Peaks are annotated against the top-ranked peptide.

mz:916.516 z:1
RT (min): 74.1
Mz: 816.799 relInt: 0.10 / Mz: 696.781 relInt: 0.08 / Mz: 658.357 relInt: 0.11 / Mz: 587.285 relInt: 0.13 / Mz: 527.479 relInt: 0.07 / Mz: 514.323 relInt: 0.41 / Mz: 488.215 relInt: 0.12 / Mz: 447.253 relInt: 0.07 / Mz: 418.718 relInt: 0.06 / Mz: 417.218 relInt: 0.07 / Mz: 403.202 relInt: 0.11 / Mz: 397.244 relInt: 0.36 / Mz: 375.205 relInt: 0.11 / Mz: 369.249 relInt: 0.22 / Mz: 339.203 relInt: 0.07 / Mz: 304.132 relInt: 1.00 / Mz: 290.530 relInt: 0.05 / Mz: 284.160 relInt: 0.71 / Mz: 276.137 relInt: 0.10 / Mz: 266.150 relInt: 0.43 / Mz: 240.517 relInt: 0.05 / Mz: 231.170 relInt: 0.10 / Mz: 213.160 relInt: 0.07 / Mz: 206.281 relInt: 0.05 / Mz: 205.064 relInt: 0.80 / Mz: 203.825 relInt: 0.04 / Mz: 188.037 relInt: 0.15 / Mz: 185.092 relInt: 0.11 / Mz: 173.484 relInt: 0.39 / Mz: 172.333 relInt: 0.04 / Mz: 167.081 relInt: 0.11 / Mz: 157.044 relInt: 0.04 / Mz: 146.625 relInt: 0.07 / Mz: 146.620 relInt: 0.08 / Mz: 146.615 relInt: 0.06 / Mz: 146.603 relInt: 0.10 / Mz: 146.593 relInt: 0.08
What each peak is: b2+ (205.064) | y2-H2O+ (213.160) | y2+ (231.170) | internal-VPS-H2O (266.150) | a3+ (276.137) | internal-VPS (284.160) | b3+ (304.132) | b4-CH4SO+ (339.203) | a4+ (375.205) | internal-PSVL (397.244) | b4+ (403.202) | y5+ (514.323) | b6+ (587.285)
Matches: {"GM(+15.99)VVPSVLV": 0.99}
Modified residues: oxidation on M2; Matched intensity: 65%; Cleavages seen: 5 of 8; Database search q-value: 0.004; Species: Homo sapiens; Order taken from the database: G1-M2, P5-S6, L8-V9

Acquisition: The sample under study is from Homo sapiens. Sample details: run type: fraction series; strain: SK-N-MC expressing HLA-A*02:01; material: cells; health: Ewing sarcoma; treatment: untreated; extract: HLA class I peptides (bb7.2 immunoprecipitation); fraction: 7. Which protease was used? None; the peptides were measured undigested. Spectra from Orbitrap Fusion.